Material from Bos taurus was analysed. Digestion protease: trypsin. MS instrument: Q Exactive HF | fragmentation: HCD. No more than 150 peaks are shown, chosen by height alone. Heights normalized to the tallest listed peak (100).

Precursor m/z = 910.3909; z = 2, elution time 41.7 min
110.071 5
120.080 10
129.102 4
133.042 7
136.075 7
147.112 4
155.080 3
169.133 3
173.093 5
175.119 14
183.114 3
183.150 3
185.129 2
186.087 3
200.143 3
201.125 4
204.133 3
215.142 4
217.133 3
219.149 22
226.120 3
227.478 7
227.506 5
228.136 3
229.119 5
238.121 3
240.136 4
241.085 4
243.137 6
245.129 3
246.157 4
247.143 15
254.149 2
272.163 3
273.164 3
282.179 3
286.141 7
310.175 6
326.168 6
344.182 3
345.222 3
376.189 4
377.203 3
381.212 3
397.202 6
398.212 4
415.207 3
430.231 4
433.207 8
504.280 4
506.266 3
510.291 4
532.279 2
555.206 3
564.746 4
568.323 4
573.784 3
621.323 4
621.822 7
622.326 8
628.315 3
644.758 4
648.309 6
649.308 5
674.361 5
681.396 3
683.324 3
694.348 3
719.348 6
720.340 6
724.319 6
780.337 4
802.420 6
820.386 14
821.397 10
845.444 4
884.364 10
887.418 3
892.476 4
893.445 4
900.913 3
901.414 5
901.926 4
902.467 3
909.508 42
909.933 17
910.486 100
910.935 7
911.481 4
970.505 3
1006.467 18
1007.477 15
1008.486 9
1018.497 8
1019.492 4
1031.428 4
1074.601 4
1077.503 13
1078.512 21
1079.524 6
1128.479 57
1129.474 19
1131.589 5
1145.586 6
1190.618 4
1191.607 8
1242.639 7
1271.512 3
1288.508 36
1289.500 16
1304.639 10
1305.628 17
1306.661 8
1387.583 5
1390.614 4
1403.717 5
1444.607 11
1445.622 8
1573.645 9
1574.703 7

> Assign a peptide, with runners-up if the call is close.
{"FVEGVC(cam)PFC(cam)GYEEAR": 0.99}

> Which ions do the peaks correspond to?
- imm F, 120.080
- imm C(cam), 133.042
- imm Y, 136.075
- y1, 175.119
- a2, 219.149
- y2, 246.157
- b2, 247.143
- int. VEG, 286.141
- b3, 376.189
- b4, 433.207
- a5, 504.280
- b5, 532.279
- y9 2+, 564.746
- y10 2+, 644.758
- y6, 724.319
- y7, 884.364
- y8, 1031.428
- y9, 1128.479
- y9 M+1, 1129.474
- y10, 1288.508
- y10 M+1, 1289.500
- y11, 1387.583
- y12, 1444.607
- y12 M+1, 1445.622
- y13, 1573.645
Probably mixed in: EEIHKDLLVTGAYEITDQSGGAGGLR/3 at m/z 910.46, with y3 345.222, y8 674.361, y9 802.420, y11 1018.497